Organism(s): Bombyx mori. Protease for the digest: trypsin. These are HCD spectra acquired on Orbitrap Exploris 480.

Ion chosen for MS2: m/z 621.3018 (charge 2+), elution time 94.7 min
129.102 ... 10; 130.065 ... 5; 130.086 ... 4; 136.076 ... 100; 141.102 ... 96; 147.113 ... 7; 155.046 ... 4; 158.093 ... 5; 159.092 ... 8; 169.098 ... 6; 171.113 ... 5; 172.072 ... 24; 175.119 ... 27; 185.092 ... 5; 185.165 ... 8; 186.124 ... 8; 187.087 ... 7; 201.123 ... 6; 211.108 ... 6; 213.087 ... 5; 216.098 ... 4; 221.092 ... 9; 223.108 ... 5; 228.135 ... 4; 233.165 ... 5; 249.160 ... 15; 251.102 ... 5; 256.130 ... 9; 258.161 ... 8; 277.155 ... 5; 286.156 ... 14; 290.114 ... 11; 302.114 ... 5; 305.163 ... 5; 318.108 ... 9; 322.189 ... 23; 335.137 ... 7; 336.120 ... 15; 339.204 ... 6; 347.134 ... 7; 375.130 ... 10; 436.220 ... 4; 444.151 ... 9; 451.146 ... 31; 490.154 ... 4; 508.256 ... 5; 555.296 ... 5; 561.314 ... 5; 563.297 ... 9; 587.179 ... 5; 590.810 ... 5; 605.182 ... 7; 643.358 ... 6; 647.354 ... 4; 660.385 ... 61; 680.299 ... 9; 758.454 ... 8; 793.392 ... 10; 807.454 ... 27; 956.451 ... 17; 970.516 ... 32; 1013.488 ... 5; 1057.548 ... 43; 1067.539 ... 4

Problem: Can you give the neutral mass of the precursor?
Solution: 1240.589 Da, the result of (m/z minus 1.00728) times 2.

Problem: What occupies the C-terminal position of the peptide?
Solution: R, that is, arginine.

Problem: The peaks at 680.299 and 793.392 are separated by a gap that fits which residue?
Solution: Between the peaks lies a gap of 113.093, matching leucine or isoleucine (L/I), for which the residue mass is 113.084.

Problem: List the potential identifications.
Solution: VWYIGDADFR
Estimated confidence: confident, 99%
Next best: none

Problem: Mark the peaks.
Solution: 175.119: y1 | 322.189: y2 | 508.256: y4 | 680.299: y6 | 793.392: y7 | 956.451: y8 | 286.156: b2 | 158.093: y1-NH3 | 305.163: y2-NH3 | 258.161: a2 | 136.076: imm(Y) | 159.092: imm(W)